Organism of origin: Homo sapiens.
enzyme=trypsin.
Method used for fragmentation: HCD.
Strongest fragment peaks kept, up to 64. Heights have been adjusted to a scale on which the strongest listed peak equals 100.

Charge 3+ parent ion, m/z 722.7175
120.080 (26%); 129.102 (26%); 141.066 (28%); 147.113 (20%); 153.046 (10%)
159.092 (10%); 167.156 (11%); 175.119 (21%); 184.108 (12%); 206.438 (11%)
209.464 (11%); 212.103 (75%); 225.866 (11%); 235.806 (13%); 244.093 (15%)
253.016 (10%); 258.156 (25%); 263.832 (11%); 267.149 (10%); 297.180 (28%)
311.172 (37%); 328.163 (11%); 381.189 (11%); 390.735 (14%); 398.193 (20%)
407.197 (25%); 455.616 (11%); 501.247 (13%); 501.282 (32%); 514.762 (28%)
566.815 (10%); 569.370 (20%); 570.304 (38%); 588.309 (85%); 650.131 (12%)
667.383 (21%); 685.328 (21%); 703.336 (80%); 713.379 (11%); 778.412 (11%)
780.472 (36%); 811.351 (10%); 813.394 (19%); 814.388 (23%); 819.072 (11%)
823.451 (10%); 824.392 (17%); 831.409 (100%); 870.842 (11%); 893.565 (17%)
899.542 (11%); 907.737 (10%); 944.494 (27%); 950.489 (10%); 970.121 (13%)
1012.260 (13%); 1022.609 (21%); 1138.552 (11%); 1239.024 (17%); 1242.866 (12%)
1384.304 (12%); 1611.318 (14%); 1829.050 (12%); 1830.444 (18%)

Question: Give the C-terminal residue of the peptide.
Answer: R, arginine.

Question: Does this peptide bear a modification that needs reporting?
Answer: Yes, this peptide carries carbamylation on the N-terminus.

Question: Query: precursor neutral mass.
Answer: Mass (neutral) 2165.131 Da, computed as (m/z − 1.00728) × 3.

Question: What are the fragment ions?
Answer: {"141.066": "b1", "175.119": "y1", "184.108": "a2", "212.103": "b2", "244.093": "internal QD", "258.156": "y2-H2O", "311.172": "b3", "390.735": "b7^2+", "407.197": "y7-H2O^2+", "501.282": "y4", "570.304": "y5-H2O", "588.309": "y5", "667.383": "b6", "685.328": "y6-H2O", "703.336": "y6", "780.472": "b7", "813.394": "y7-H2O", "831.409": "y7", "944.494": "y8"}

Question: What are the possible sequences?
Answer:
  [Carbamyl]-PAVDKLLLEEALQDSPQTR: 99%

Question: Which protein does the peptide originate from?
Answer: DCC-interacting protein 13-beta (APPL2, Q8NEU8), residues 2 to 20.

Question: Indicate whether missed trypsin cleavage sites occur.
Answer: 1, C-terminal to K5.

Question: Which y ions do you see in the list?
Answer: y1, y4, y5, y6, y7 and y8.